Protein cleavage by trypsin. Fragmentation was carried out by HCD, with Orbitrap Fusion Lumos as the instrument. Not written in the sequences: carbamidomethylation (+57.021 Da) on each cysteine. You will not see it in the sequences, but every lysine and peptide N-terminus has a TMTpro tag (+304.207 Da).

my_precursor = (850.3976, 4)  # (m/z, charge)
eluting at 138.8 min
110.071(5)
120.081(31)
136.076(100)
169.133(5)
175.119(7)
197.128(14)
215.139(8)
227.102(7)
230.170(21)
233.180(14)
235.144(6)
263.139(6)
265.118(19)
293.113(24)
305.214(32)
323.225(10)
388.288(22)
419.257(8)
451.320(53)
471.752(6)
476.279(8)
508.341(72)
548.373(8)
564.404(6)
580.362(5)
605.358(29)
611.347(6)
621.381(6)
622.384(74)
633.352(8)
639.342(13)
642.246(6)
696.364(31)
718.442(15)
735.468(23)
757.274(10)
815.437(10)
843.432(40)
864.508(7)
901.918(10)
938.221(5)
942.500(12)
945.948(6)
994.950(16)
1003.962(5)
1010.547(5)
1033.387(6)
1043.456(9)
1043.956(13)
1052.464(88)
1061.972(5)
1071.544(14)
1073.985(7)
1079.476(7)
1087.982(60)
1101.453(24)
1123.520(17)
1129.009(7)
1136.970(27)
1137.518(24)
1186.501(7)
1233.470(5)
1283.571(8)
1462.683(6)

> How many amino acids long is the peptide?
24 amino acid residues.

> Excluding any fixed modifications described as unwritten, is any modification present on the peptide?
Yes. Modification(s): phosphorylation on S11.

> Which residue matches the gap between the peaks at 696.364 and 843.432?
The match is phenylalanine (F): gap 147.068, residue mass 147.068.

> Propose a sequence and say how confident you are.
NGYGFVEFEDS[Phospho]RDADDAVYELNGK
ID confidence: 99%

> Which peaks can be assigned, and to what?
imm F 120.081 | imm Y 136.076 | internal-VY-CO 235.144 | internal-VY 263.139 | internal-YE-CO 265.118 | internal-YE 293.113 | whole tag 305.214 | b1 419.257 | y1 451.320 | b2 476.279 | y2 508.341 | y3-NH3 605.358 | a3 611.347 | y3 622.384 | b3 639.342 | b4 696.364 | y4-NH3 718.442 | y4 735.468 | a5 815.437 | b5 843.432 | y5 864.508 | b13-H3PO4^2 901.918 | b6 942.500 | b15-H3PO4^2 994.950 | y6-NH3 1010.547 | b16-H3PO4^2 1052.464 | b7 1071.544 | b17-H3PO4^2 1087.982 | b16^2 1101.453 | b17^2 1136.970 | b18-H3PO4^2 1137.518 | b18^2 1186.501 | b20-H3PO4^2 1283.571 | b10 1462.683

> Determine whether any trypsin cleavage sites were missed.
Yes, 1: after R12.

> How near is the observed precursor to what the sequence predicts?
By calculation the m/z is 850.3982, which means an error of -0.7 ppm.

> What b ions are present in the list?
b1, b2, b3, b4, b5, b6, b7, b10, b16, b17 and b18.

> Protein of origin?
Serine/arginine-rich splicing factor 6 (SRSF6, Q13247), residues 35 to 58.